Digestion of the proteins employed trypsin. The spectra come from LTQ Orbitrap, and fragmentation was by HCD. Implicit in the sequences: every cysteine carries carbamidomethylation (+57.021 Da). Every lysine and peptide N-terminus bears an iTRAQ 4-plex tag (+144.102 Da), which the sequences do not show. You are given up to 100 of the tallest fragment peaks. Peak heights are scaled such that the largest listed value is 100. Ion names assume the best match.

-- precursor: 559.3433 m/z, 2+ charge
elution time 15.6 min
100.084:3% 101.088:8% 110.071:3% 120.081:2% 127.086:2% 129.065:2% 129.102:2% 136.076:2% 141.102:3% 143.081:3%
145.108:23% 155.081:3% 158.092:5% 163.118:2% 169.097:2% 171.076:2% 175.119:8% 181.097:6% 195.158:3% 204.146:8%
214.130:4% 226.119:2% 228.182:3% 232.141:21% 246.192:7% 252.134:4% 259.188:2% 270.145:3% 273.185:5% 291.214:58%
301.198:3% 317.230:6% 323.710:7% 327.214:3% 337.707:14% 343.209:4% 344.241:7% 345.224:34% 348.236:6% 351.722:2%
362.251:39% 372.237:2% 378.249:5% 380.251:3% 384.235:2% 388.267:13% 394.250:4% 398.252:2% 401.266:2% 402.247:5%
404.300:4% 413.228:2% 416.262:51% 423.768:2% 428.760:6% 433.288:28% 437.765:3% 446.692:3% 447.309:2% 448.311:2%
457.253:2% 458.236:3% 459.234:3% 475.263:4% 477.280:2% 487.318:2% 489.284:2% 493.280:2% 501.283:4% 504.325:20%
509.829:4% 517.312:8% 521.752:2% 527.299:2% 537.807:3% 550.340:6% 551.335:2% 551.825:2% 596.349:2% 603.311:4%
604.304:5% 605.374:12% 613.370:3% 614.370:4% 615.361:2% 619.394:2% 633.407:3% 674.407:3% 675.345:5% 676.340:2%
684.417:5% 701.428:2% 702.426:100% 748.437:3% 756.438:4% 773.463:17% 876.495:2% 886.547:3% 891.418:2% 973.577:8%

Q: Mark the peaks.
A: {"y1 +K": 291.214, "y2 +A": 362.251, "y3 +A": 433.288, "y4 +A": 504.325, "y5 +T": 605.374, "y6 +P": 702.426, "y7 +A": 773.463, "y8 +L": 886.547, "b1 +S": 232.141, "b2 +L": 345.224, "b3 +A": 416.262, "b7": 756.438, "y2-H2O": 344.241, "y6-H2O": 684.417, "b2-H2O": 327.214, "b3-H2O": 398.252, "b5-H2O": 596.349, "a1": 204.146, "a2": 317.230, "a3": 388.267, "precursor-H2O 2+": 550.340, "AP-CO internal": 141.102, "AA internal": 143.081, "AP internal": 169.097, "APT-H2O internal": 252.134, "APT internal": 270.145, "cleaved tag": 145.108}

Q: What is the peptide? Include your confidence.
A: SLAPTAAAK 0.99

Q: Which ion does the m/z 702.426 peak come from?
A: That peak, m/z 702.426, is y6: the last 6 residues (PTAAAK), charge 1+.

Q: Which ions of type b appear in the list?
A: b1, b2, b3 and b7.

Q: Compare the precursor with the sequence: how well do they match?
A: With a calculated m/z of 559.3446, the error comes to -2.3 ppm.

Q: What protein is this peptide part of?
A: Inter-alpha-trypsin inhibitor heavy chain H2 (ITIH2, P19823), residues 597 to 605.